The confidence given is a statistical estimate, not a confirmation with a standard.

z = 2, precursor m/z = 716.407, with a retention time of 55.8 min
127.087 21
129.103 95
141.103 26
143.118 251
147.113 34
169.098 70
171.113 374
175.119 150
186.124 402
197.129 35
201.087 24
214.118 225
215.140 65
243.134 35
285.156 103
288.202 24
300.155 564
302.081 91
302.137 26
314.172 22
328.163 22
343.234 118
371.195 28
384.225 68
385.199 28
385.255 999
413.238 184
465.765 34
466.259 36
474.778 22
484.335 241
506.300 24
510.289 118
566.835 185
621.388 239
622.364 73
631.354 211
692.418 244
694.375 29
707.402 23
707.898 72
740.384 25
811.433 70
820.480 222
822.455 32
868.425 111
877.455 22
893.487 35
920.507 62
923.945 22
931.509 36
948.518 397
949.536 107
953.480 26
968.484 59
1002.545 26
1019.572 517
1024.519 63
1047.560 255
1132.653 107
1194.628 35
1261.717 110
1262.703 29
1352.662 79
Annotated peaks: y1 +R (175.119) | y2 +L (288.202) | y3 +P (385.255) | y5 +HV (621.388) | y6 +A (692.418) | y7 +Q (820.480) | y8^2 +Q (474.778) | y9 +A (1019.572) | y9^2 (510.289) | y10 +I (1132.653) | y10^2 (566.835) | y11 +E (1261.717) | y11^2 (631.354) | b2 +AV (171.113) | b3 +E (300.155) | b4 +I (413.238) | b7 +AQQ (740.384) | b8 +A (811.433) | b10 +HV (1047.560) | y8-17 (931.509) | y9-17 (1002.545) | b5-18 (466.259) | a2 (143.118) | prec-18^2 (707.402) | prec-17^2 (707.898) | VP internal (197.129) | EI-28 internal (215.140) | EI internal (243.134) | EIA internal (314.172) | AQQ internal (328.163)
Top candidate: AVEIAQQAHVPLR
Match confidence: confident
PTMs: none
Calculated monoisotopic mass: 1430.7994 Da
Backbone bonds with an ion: 10 of 12
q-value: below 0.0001
Source protein: Aspartokinase (BSQ49_07525, A0A3S6QPS7)
Location: 220-232
Organism: Liquorilactobacillus hordei
Stretches of unproven order: A1-V2, H9-V10

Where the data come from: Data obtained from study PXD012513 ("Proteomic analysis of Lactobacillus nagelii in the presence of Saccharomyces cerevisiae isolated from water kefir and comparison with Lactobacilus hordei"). Experimental condition: organism: Liquorilactobacillus hordei; strain: TMW 1.1822; material: whole culture cells; treatment: none (single culture); time: 10 hour; medium: water kefir medium. enzyme=trypsin. Measured on Q Exactive HF (HCD).